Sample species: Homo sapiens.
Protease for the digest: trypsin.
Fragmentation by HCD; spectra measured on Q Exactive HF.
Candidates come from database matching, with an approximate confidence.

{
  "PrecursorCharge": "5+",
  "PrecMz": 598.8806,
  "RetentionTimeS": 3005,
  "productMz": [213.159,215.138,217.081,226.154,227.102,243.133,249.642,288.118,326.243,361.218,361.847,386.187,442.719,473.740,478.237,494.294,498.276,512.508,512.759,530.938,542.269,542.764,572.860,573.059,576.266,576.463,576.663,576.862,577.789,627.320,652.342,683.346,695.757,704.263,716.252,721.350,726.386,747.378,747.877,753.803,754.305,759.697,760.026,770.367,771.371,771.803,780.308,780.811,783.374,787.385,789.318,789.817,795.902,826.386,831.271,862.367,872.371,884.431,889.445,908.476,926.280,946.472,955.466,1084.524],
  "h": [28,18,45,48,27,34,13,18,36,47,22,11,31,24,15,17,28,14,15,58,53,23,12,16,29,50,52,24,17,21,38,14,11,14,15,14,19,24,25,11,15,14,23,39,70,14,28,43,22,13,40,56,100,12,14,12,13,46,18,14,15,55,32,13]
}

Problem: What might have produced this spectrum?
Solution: LPEC[+71.0371]EADDGC[+71.0371]PKPPEIAHGYVEHSVR
Match probability: 99%

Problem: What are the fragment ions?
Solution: 361.218 (y(3)); 498.276 (y(4)); 249.642 (y(4)++); 627.320 (y(5)); 726.386 (y(6)); 889.445 (y(7)); 946.472 (y(8)); 473.740 (y(8)++); 542.269 (y(9)++); 361.847 (y(9)+++); 577.789 (y(10)++); 747.378 (y(13)++); 795.902 (y(14)++); 530.938 (y(14)+++); 908.476 (y(16)++); 721.350 (y(19)+++); 759.697 (y(20)+++); 783.374 (y(21)+++); 826.386 (y(22)+++); 576.266 (y(25)^5); 862.367 (b(15)++); 787.385 (y(14)-NH3++); 716.252 (int(PEC[+71.0371]EAD)); 576.463 (y(25)^5 iso1); 576.663 (y(25)^5 iso2); 576.862 (y(25)^5 iso3); 747.877 (y(13)++ iso1); 760.026 (y(20)+++ iso1)